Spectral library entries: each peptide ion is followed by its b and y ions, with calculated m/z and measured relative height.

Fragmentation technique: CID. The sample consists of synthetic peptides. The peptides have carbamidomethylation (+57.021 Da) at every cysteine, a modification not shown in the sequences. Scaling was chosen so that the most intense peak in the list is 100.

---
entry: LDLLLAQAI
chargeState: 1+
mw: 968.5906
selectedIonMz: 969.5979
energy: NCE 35
masses: [342.202, 455.286, 515.319, 568.370, 628.403, 639.408, 741.487, 767.466, 838.503]
heights: [4, 3, 3, 9, 1, 29, 2, 38, 100]
ion: ["b(3)", "b(4)", "y(5)", "b(5)", "y(6)", "b(6)", "y(7)", "b(7)", "b(8)"]

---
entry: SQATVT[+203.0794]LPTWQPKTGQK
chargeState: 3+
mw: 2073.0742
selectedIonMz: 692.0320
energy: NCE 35
masses: [216.098, 287.135, 388.183, 487.251, 585.817, 642.359, 658.388, 794.422, 843.957, 894.481, 904.462, 929.999, 1170.627]
heights: [10, 5, 4, 5, 11, 5, 4, 42, 9, 43, 4, 100, 5]
ion: ["b(2)", "b(3)", "b(4)", "b(5)", "y(10) 2+", "y(11) 2+", "y(6)", "y(12) 2+", "y(13) 2+", "y(14) 2+", "b(7)", "y(15) 2+", "y(10)"]

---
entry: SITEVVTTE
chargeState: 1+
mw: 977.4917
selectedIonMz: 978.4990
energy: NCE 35
masses: [350.156, 431.214, 449.224, 530.282, 548.293, 629.350, 677.335, 730.398, 778.383, 831.446, 891.467]
heights: [3, 6, 9, 43, 9, 89, 9, 69, 26, 100, 3]
ion: ["y(3)", "b(4)", "y(4)", "b(5)", "y(5)", "b(6)", "y(6)", "b(7)", "y(7)", "b(8)", "y(8)"]

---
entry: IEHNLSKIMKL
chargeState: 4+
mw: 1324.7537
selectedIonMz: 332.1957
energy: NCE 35
masses: [132.102, 190.600, 247.622, 252.664, 260.197, 304.164, 316.712, 360.228, 361.883, 380.193, 391.237, 398.894, 404.897, 416.770, 473.791, 504.321, 542.321]
heights: [1, 2, 1, 3, 1, 2, 4, 5, 6, 2, 2, 100, 50, 3, 4, 1, 1]
ion: ["y(1)", "b(3) 2+", "b(4) 2+", "y(4) 2+", "y(2)", "b(5) 2+", "y(5) 2+", "y(6) 2+", "y(9) 3+", "b(3)", "y(3)", "b(10) 3+", "y(10) 3+", "y(7) 2+", "y(8) 2+", "y(4)", "y(9) 2+"]

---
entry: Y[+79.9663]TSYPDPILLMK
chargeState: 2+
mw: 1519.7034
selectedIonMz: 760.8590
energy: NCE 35
masses: [278.153, 345.085, 357.733, 391.237, 415.246, 432.117, 463.773, 504.321, 545.304, 588.820, 595.180, 617.405, 639.344, 692.233, 714.458, 807.260, 829.485, 904.312, 926.538, 1017.396, 1089.601, 1130.481, 1176.633, 1243.565, 1277.681, 1374.605]
heights: [4, 18, 5, 5, 2, 10, 6, 8, 3, 2, 9, 4, 10, 3, 13, 5, 5, 2, 100, 5, 19, 7, 17, 12, 5, 8]
ion: ["y(2)", "b(2)", "y(6) 2+", "y(3)", "y(7) 2+", "b(3)", "y(8) 2+", "y(4)", "y(9) 2+", "y(10) 2+", "b(4)", "y(5)", "y(11) 2+", "b(5)", "y(6)", "b(6)", "y(7)", "b(7)", "y(8)", "b(8)", "y(9)", "b(9)", "y(10)", "b(10)", "y(11)", "b(11)"]

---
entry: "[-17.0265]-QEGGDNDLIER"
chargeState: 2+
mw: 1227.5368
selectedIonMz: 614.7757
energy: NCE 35
masses: [175.119, 241.082, 298.103, 304.162, 355.125, 380.203, 417.246, 466.228, 470.152, 494.738, 530.330, 559.260, 584.195, 645.357, 699.222, 759.400, 812.306, 874.427, 925.390, 931.448, 988.469, 1054.432]
heights: [7, 4, 3, 100, 12, 2, 67, 4, 21, 54, 33, 10, 24, 22, 45, 29, 62, 14, 94, 2, 2, 30]
ion: ["y(1)", "b(2)", "b(3)", "y(2)", "b(4)", "y(6) 2+", "y(3)", "y(8) 2+", "b(5)", "y(9) 2+", "y(4)", "y(10) 2+", "b(6)", "y(5)", "b(7)", "y(6)", "b(8)", "y(7)", "b(9)", "y(8)", "y(9)", "b(10)"]